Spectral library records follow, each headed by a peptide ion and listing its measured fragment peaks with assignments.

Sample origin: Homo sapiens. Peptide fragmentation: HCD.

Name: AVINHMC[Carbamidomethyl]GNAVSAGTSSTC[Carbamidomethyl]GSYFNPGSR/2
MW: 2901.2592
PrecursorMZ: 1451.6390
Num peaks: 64
110.072 57 H immonium
126.055 89
138.055 404
168.066 219
175.119 153 y1
186.077 136
204.087 352
252.110 46 internal NH
303.887 42
366.139 204
399.200 52 y4-NH3
416.226 841 y4
507.306 297 a5
518.273 39 b5-NH3
530.269 269 y5
535.299 373 b5
590.341 60
638.345 120 a6
649.312 46 b6-NH3
666.339 402 b6
677.337 152 y6
772.388 50
822.413 126
826.370 283 b7
840.401 145 y7
883.388 53 b8
898.360 39
927.434 40 y8
984.457 194 y9
997.434 329 b9
1040.483 57 a10
1068.472 506 b10
1144.480 190 y10
1150.511 123 b11-NH3
1167.542 572 b11
1236.564 110 b12-H2O
1245.532 133 y11
1253.021 406 y24++
1254.569 184 b12
1301.522 56 y25-NH3++
1307.604 119 b13-H2O
1310.049 246 y25++
1325.606 157 b13
1332.560 128 y12
1358.062 58 y26-NH3++
1366.577 178 y26++
1382.637 42 b14
1406.621 42
1408.681 57
1416.128 41 y27++
1419.601 220 y13
1429.618 104
1434.119 175
1442.633 381 prec-H2O++
1443.130 999 prec-NH3++
1483.684 46 b15
1502.628 39 y14-H2O
1520.650 125 y14
1577.668 479 y15
1648.705 301 y16
1735.736 795 y17
1834.807 181 y18
1905.845 164 y19
2076.907 41 y21
Confidence in the match: very high, 99%

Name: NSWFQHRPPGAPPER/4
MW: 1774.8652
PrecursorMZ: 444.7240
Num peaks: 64
129.102 56
130.065 83
135.122 61
136.075 66
143.118 101
153.133 74
157.061 60
159.091 168 W immonium
165.102 61
167.055 83
171.112 111
174.087 106 a2
175.119 360 y1
202.082 58 b2
217.136 148
246.124 118 internal SW-CO
249.637 470 y4++
274.119 118 internal SW
284.103 148
295.176 54
304.161 78 y2
310.197 115
323.171 92 internal PPGA
359.027 602
384.187 80 b9+++
401.214 999 y3
410.719 78 y8++
429.089 66
463.578 125 y12+++
488.770 112 y9++
498.266 313 y4
519.929 163
525.601 60 y13+++
552.265 96
554.613 145 y14+++
557.300 412 y10++
558.292 70
566.258 173
574.774 63
578.260 57
578.764 78
587.266 86
587.777 212
595.784 92
601.781 172
604.292 55 b10++
608.787 70
610.291 99
612.815 85 y11-NH3++
613.779 56
616.328 82
617.803 70
619.387 344
621.328 297 y11++
622.777 108
623.286 77
626.322 67 y6
631.298 76 b11-NH3++
639.812 89 b11++
643.378 73
644.381 168
694.861 397 y12++
757.458 59
820.431 133 y8
Confidence in the match: very high, 99%